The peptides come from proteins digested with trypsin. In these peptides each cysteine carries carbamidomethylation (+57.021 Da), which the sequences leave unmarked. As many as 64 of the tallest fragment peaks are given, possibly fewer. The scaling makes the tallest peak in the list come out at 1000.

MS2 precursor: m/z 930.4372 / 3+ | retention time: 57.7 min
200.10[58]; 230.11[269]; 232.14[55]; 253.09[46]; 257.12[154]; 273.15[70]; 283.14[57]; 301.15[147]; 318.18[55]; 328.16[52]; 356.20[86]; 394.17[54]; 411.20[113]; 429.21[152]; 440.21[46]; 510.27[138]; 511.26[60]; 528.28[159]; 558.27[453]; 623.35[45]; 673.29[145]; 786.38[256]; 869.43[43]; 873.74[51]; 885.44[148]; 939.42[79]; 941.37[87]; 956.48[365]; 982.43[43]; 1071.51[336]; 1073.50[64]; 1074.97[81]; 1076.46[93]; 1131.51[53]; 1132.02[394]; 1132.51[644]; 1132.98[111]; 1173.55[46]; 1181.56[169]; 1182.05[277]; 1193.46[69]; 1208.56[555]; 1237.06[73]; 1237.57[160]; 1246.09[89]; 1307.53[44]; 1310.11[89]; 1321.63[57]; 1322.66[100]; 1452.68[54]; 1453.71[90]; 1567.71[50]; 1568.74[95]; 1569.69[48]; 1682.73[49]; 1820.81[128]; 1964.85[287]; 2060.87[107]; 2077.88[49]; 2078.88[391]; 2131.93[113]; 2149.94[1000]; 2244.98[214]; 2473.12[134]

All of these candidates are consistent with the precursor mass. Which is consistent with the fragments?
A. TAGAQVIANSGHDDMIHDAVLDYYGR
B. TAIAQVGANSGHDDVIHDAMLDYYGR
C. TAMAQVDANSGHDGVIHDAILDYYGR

A (TAGAQVIANSGHDDMIHDAVLDYYGR). Matched b and y ions per candidate: 20 for A, 10 for B and 5 for C.

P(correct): 99%
What each peak is: 1208.56 (y10), 558.27 (y4), 956.48 (y8), 1071.51 (y9), 230.11 (b3), 786.38 (y6), 2244.98 (y20-17), 528.28 (b6), 257.12 (int(GAQ)), 429.21 (b5), 885.44 (y7), 301.15 (b4), 673.29 (y5), 510.27 (b6-18), 411.20 (b5-18), 2131.93 (y19-17), 2060.87 (y18-17), 1074.97 (y19(2+)), 273.15 (a4), 1321.63 (y11), 283.14 (b4-18), 232.14 (y2), 1452.68 (y12), 1131.51 (y20(2+)), 328.16 (int(AGAQ)), 1567.71 (y13), 1682.73 (y14), 2077.88 (y18), 253.09 (int(HD)), 623.35 (b7-18), 982.43 (y17(2+))